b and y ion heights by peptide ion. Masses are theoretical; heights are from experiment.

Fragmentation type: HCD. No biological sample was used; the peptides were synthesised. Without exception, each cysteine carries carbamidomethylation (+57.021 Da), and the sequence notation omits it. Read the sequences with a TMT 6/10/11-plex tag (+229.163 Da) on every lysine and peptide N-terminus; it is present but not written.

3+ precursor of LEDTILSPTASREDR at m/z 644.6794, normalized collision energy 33
175.119 = 999 (y(1)+)
288.148 = 23 (y(4)++)
290.146 = 704 (y(2)+)
331.664 = 34 (y(5)++)
343.254 = 125 (b(1)+)
367.183 = 34 (y(6)++)
417.707 = 23 (y(7)++)
419.188 = 45 (y(3)+)
466.233 = 352 (y(8)++)
472.297 = 136 (b(2)+)
509.749 = 272 (y(9)++)
566.291 = 114 (y(10)++)
587.324 = 590 (b(3)+)
622.833 = 57 (y(11)++)
662.322 = 23 (y(5)+)
673.357 = 795 (y(12)++)
688.371 = 624 (b(4)+)
730.871 = 125 (y(13)++)
757.425 = 102 (b(12)++)
795.392 = 182 (y(14)++)
801.456 = 624 (b(5)+)
821.946 = 431 (b(13)++)
834.406 = 23 (y(7)+)
879.460 = 795 (b(14)++)
914.540 = 91 (b(6)+)
931.459 = 91 (y(8)+)
1018.491 = 45 (y(9)+)
1131.575 = 11 (y(10)+)

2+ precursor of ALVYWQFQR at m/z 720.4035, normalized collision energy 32
175.119 = 659 (y(1)+)
301.207 = 819 (b(1)+)
303.178 = 90 (y(2)+)
414.291 = 819 (b(2)+)
450.246 = 110 (y(3)+)
513.360 = 889 (b(3)+)
578.305 = 130 (y(4)+)
676.423 = 999 (b(4)+)
764.384 = 250 (y(5)+)
862.502 = 340 (b(5)+)
927.447 = 480 (y(6)+)
990.561 = 400 (b(6)+)
1026.516 = 390 (y(7)+)
1137.629 = 150 (b(7)+)
1139.600 = 420 (y(8)+)
1265.688 = 110 (b(8)+)

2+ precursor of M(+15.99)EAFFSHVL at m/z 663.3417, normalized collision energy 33
231.170 = 100 (y(2)+)
368.229 = 190 (y(3)+)
377.206 = 30 (b(1)+)
455.261 = 70 (y(4)+)
506.248 = 50 (b(2)+)
548.260 = 949 (b(7)++)
577.285 = 130 (b(3)+)
597.794 = 320 (b(8)++)
602.330 = 30 (y(5)+)
724.354 = 320 (b(4)+)
871.422 = 310 (b(5)+)
958.454 = 999 (b(6)+)
1095.513 = 20 (b(7)+)

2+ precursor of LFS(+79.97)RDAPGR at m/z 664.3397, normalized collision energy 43
175.119 = 380 (y(1)+)
232.140 = 30 (y(2)+)
329.193 = 210 (y(3)+)
343.254 = 390 (b(1)+)
400.230 = 999 (y(4)+)
490.323 = 160 (b(2)+)
515.257 = 120 (y(5)+)

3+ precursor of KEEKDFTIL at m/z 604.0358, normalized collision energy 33
132.102 = 250 (y(1)+)
245.186 = 416 (y(2)+)
294.218 = 250 (b(1)++)
358.739 = 500 (b(2)++)
423.260 = 333 (b(3)++)
601.889 = 167 (b(4)++)
659.403 = 583 (b(5)++)
732.937 = 250 (b(6)++)
783.461 = 999 (b(7)++)
840.003 = 167 (b(8)++)
965.587 = 83 (y(6)+)

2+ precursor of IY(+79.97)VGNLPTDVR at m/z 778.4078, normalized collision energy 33
175.119 = 120 (y(1)+)
274.187 = 999 (y(2)+)
343.254 = 100 (b(1)+)
389.214 = 20 (y(3)+)
586.284 = 60 (b(2)+)
587.315 = 150 (y(5)+)
685.352 = 50 (b(3)+)
700.399 = 40 (y(6)+)
742.374 = 30 (b(4)+)
814.442 = 10 (y(7)+)
856.417 = 100 (b(5)+)
871.463 = 40 (y(8)+)
969.501 = 200 (b(6)+)
970.532 = 80 (y(9)+)
1213.561 = 40 (y(10)+)
1282.628 = 210 (b(9)+)
1381.697 = 30 (b(10)+)

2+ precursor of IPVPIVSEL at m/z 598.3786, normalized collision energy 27
132.102 = 80 (y(1)+)
261.145 = 70 (y(2)+)
343.254 = 150 (b(1)+)
348.177 = 190 (y(3)+)
447.245 = 70 (y(4)+)
539.375 = 749 (b(3)+)
657.382 = 70 (y(6)+)
749.512 = 999 (b(5)+)
848.581 = 639 (b(6)+)
935.613 = 200 (b(7)+)

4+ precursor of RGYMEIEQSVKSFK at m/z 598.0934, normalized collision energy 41
193.639 = 46 (b(1)++)
303.682 = 46 (b(3)++)
369.202 = 92 (b(4)++)
376.276 = 815 (y(1)+)
433.723 = 999 (b(5)++)
484.321 = 253 (y(4)++)
490.265 = 172 (b(6)++)
523.344 = 276 (y(2)+)
533.855 = 218 (y(5)++)
554.787 = 333 (b(7)++)
577.371 = 471 (y(6)++)
610.376 = 459 (y(3)+)
618.816 = 253 (b(8)++)
641.400 = 287 (y(7)++)
662.332 = 161 (b(9)++)
705.922 = 344 (y(8)++)
762.464 = 138 (y(9)++)
866.439 = 253 (b(5)+)
967.634 = 57 (y(4)+)
1108.566 = 69 (b(7)+)